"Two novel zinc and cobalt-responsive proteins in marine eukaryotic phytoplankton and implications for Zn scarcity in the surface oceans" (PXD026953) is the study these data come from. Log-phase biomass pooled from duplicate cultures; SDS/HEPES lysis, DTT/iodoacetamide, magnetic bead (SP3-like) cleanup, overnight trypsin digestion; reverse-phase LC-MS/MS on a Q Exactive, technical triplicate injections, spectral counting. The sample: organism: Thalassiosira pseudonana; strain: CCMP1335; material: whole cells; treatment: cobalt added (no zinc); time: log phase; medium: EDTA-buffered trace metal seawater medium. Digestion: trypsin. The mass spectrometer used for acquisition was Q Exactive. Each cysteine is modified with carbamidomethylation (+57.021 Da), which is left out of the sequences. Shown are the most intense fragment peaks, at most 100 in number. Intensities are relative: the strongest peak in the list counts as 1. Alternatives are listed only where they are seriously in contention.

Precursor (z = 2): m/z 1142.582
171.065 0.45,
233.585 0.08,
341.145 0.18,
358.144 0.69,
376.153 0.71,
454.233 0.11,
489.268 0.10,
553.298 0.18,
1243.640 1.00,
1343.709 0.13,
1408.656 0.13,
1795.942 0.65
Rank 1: EVM[Oxidation]IPAGDIVPGDVCLLGLGDK (about even)
Annotated peaks: int PAGD (341.145), b_3-H2O (358.144), b_3 (376.153), int PAGDI (454.233), y_5 (489.268), int PAGDIV (553.298), y_12 (1243.640), y_18 (1795.942)